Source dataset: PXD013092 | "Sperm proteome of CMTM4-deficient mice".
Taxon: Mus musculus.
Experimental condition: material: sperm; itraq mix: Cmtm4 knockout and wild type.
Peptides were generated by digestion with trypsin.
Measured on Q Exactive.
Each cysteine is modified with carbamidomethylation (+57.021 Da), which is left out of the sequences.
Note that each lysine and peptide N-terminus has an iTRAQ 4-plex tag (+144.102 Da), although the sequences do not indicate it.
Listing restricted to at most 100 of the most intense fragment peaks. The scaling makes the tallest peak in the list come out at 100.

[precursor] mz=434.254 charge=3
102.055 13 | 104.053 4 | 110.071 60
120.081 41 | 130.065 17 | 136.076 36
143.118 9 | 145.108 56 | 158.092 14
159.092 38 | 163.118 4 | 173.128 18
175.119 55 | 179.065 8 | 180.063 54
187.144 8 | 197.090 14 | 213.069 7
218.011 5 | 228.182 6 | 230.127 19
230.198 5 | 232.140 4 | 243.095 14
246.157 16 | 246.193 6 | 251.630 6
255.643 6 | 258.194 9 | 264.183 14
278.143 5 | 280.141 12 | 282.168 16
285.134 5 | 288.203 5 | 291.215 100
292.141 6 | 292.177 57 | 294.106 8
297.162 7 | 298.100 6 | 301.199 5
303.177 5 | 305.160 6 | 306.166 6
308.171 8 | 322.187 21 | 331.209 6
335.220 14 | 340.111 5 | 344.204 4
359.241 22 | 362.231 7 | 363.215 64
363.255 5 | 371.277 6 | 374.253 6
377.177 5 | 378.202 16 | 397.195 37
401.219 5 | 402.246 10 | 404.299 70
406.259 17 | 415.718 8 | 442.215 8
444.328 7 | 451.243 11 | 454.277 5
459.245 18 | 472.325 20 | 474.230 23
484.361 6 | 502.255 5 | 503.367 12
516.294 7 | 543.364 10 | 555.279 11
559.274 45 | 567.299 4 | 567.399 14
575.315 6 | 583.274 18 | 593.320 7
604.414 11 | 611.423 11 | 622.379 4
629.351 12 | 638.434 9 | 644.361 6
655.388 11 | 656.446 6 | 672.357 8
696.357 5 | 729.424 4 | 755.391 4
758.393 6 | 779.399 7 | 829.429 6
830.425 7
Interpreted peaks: 175.119 [y1 +R], 322.187 [y2 +F], 459.245 [y3 +H], 230.127 [y3^2], 629.351 [y5 +GL], 758.393 [y6 +E], 829.429 [y7 +A], 246.157 [b1 +T], 359.241 [b2 +I], 472.325 [b3 +L], 543.364 [b4 +A], 729.424 [b6 +EG], 158.092 [y1-NH3], 305.160 [y2-NH3], 442.215 [y3-NH3], 444.328 [a3], 308.171 [internal GLH], 102.055 [Imm-E], 110.071 [Imm-H], 120.081 [Imm-F], 145.108 [whole tag], 830.425 [y7 M+1]
Candidates, best first:
1. TILAEGLHFR (prob. 99%)
Mods: only the fixed ones
Cleavages seen: 9 of 9
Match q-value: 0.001
Protein: Prohibitin-2 (Phb2, O35129)
Termini: one end was not made by the enzyme
Residues whose order the peaks leave open: none